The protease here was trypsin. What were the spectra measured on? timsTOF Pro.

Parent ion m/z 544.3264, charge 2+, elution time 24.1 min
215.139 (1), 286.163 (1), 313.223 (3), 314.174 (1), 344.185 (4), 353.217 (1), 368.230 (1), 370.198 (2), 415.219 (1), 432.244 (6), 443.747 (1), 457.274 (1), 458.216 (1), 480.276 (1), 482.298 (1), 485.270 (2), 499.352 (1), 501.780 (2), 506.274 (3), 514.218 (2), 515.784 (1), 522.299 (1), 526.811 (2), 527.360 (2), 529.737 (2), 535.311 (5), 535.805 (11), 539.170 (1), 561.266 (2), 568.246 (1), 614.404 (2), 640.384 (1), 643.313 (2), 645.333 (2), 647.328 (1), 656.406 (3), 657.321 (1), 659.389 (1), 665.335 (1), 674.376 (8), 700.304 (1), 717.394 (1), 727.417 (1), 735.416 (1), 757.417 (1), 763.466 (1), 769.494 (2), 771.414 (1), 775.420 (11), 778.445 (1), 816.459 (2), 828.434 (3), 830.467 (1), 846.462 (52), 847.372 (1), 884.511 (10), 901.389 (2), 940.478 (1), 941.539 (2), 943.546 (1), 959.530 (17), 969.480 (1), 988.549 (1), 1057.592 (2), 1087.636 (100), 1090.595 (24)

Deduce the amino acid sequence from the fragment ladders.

For the precursor at m/z 544.3264 in charge state 2+, the neutral mass is 1086.638 Da.

y-ion ladder, read starting at the C-terminus, from H2O plus a proton (19.018):
y? 432.244: +413.226 = a gap that this step does not resolve
y? 674.376: +242.132 = perhaps E + L/I, or K + N (order unknown)
y? 775.420: +101.044 = T
y? 846.462: +71.042 = A
y? 959.530: +113.068 = L/I
Gap between the last y ion and the whole peptide (MH+): 128.12 = K

The b ions, taken from the N-terminus, build up from a proton (1.007):
b? 313.223: +312.216 = maybe R + R
b? 527.360: +214.137 = perhaps L/I + T (order unknown)
b? 656.406: +129.046 = E
b? 769.494: +113.088 = L/I
b? 884.511: +115.017 = D
b? 941.539: +57.028 = G
From the final b ion to the full peptide (MH+, water subtracted): 128.10 = K

The complement of y 674.376 lies 113.08 from b 527.360: L/I

The peptide matched here is KIATLEIDGK; its mass is calculated as 1086.628 Da. Note that the steps do not separate L from I.

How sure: 99%
Assigned peaks: {"y4": 432.24, "y6": 674.38, "y7": 775.42, "y8": 846.46, "y9": 959.53, "y9²⁺": 480.28, "b3": 313.22, "b5": 527.36, "b6": 656.41, "b7": 769.49, "b8": 884.51, "b9": 941.54, "y4-NH3": 415.22, "y7-H2O": 757.42, "y8-H2O": 828.43, "precursor-H2O²⁺": 535.31, "precursor-NH3²⁺": 535.81, "precursor": 1087.64, "internal TL": 215.14, "internal TLE": 344.19}